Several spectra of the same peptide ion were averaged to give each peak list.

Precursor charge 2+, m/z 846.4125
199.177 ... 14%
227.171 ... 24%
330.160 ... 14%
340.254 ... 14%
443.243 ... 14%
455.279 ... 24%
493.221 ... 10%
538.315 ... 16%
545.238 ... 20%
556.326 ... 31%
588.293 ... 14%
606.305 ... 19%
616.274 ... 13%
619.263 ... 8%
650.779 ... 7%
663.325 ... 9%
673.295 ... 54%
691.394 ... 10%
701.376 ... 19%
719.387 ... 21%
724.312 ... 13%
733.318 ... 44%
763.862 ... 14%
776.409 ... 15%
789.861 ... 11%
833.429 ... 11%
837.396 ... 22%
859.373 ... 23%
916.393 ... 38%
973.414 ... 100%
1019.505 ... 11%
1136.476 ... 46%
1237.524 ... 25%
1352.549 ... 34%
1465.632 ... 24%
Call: IIIDTYGGWGAHGGGAF
Est. probability: 0.99
Mods: none | Molecular formula: C79H110N20O22 | Cleavages seen: 12 of 16
Identified fragments:
- 545.238: y6
- 616.274: y7
- 673.295: y8
- 859.373: y9
- 916.393: y10
- 973.414: y11
- 1136.476: y12
- 1237.524: y13
- 619.263: y13^2+
- 1352.549: y14
- 1465.632: y15
- 733.318: y15^2+
- 789.861: y16^2+
- 227.171: b2
- 340.254: b3
- 455.279: b4
- 556.326: b5
- 719.387: b6
- 776.409: b7
- 833.429: b8
- 1019.505: b9
- 763.862: b16^2+
- 724.312: y15-H2O^2+
- 538.315: b5-H2O
- 701.376: b6-H2O
- 199.177: a2
- 691.394: a6
- 837.396: precursor-H2O^2+
- 330.160: int(IDT)
- 443.243: int(IIDT)
- 493.221: int(IDTY)

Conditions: In terms of species, the sample is from Zea mays. The method of fragmentation was CID.